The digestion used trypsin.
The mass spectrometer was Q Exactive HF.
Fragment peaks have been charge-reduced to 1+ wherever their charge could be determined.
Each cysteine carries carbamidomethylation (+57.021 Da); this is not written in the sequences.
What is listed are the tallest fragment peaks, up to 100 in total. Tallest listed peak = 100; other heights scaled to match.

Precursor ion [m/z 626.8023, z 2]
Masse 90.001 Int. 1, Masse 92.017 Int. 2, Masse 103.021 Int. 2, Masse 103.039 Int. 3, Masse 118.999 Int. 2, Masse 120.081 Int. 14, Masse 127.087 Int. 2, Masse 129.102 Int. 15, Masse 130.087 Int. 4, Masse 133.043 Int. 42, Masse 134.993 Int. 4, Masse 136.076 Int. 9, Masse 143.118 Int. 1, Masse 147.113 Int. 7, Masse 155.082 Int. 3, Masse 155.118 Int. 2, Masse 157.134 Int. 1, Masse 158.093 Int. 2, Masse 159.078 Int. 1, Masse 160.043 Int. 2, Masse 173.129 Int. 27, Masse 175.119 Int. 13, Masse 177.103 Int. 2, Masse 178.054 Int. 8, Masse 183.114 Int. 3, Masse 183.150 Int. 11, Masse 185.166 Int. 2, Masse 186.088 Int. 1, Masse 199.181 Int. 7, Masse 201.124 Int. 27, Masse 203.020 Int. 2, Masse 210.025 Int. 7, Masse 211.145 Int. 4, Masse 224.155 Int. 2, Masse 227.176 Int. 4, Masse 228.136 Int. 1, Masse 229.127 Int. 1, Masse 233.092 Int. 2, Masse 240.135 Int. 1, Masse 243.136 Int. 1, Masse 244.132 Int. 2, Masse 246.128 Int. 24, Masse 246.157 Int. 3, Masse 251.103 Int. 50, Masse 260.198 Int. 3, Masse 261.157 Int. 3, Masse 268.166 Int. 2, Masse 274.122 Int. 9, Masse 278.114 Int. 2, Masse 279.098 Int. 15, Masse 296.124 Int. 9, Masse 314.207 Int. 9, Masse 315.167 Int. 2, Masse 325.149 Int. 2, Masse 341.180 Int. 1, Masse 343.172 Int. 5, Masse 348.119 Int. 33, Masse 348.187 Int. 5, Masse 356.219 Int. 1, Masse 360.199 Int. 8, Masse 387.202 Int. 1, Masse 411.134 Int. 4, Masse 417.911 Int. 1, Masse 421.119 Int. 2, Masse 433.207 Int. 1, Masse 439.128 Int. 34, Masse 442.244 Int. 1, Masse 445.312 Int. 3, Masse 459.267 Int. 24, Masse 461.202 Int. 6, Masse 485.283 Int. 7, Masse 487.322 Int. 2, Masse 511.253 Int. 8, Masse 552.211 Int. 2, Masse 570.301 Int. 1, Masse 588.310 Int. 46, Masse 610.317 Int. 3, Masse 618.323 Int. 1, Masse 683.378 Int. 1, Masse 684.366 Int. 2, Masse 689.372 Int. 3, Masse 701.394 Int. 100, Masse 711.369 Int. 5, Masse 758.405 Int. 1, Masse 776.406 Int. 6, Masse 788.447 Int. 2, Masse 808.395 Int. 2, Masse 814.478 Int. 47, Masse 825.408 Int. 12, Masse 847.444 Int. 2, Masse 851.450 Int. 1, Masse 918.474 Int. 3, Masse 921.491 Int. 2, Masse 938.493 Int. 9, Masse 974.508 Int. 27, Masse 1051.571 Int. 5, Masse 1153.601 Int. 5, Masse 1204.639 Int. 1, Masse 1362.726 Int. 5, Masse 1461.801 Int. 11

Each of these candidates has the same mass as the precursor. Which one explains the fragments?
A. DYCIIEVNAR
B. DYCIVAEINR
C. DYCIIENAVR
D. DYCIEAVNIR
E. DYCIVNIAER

Answer: A
Counting the matched b and y ions gives 11 for A, 7 for B, 9 for C, 7 for D and 7 for E.

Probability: 99%
Peak labels: 175.119 -> y1, 246.157 -> y2, 360.199 -> y3, 459.267 -> y4, 588.310 -> y5, 701.394 -> y6, 814.478 -> y7, 974.508 -> y8, 279.098 -> b2, 439.128 -> b3, 552.211 -> b4, 158.093 -> y1-NH3, 229.127 -> y2-NH3, 343.172 -> y3-NH3, 442.244 -> y4-NH3, 570.301 -> y5-H2O, 683.378 -> y6-H2O, 684.366 -> y6-NH3, 421.119 -> b3-H2O, 251.103 -> a2, 411.134 -> a3, 186.088 -> int(NA), 199.181 -> int(II-CO), 227.176 -> int(II), 243.136 -> int(IE), 246.128 -> int(CI-CO), 274.122 -> int(CI), 356.219 -> int(IIE), 133.043 -> imm(C(cam)), 136.076 -> imm(Y)